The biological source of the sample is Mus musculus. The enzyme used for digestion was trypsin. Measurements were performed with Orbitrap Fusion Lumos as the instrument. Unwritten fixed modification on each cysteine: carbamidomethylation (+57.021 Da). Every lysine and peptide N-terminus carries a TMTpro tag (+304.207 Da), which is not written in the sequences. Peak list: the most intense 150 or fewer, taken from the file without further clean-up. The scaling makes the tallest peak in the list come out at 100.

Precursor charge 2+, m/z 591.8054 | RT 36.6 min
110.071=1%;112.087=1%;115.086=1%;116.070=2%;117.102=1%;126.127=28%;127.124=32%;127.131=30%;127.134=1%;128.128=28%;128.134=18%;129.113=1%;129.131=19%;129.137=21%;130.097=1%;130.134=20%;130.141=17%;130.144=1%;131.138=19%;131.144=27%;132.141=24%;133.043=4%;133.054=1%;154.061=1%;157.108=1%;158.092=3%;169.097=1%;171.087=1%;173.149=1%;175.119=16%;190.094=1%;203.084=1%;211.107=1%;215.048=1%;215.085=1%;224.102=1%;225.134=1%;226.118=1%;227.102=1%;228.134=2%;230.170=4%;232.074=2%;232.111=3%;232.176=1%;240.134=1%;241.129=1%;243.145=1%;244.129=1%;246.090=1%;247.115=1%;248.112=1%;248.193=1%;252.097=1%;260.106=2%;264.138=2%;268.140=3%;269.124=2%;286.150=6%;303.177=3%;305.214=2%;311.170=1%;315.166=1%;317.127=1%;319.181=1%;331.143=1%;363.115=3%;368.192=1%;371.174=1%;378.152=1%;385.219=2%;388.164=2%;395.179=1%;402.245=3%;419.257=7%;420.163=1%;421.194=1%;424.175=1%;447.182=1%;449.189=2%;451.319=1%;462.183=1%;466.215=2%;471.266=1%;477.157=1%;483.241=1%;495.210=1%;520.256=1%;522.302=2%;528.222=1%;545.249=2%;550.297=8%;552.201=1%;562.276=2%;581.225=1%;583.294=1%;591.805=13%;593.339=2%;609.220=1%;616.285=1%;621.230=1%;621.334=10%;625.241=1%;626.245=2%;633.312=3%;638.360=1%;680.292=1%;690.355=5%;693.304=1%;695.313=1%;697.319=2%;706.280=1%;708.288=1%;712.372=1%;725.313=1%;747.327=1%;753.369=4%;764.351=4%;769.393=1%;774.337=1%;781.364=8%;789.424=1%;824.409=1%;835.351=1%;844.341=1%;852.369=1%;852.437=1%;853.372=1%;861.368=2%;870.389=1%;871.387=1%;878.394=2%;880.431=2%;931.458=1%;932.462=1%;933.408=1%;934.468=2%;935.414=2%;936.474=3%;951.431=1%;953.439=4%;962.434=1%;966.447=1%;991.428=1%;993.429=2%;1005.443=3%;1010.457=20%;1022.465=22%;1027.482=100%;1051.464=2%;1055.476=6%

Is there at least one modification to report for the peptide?
Modifications to report: none.

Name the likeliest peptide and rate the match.
NMACVQR (99%)

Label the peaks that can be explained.
112.09  imm R-17
126.13  tag reporter
127.12  tag reporter
127.13  tag reporter
127.13  tag reporter
128.13  tag reporter
128.13  tag reporter
129.11  imm R
129.13  tag reporter
129.14  tag reporter
130.13  tag reporter
130.14  tag reporter
130.14  tag reporter
131.14  tag reporter
131.14  tag reporter
132.14  tag reporter
133.04  imm C(cam)
157.11  y1-18
158.09  y1-17
175.12  y1
286.15  y2-17
303.18  y2
305.21  cleaved tag
331.14  ACV internal
363.12  MAC internal
385.22  y3-17
388.16  CVQ internal
402.25  y3
419.26  b1
462.18  MACV internal
522.30  a2
545.25  y4-17
550.30  b2
562.28  y4
583.29  precursor-17^2
591.81  precursor^2
616.29  y5-17
621.33  b3
633.31  y5
747.33  y6-17
753.37  a4
764.35  y6
781.36  b4
852.44  a5
880.43  b5

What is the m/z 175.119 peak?
For m/z 175.119, the assignment is y1: the last residue (R), charge 1+.

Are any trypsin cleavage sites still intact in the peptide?
No site was missed.

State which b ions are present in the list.
b1, b2, b3, b4 and b5.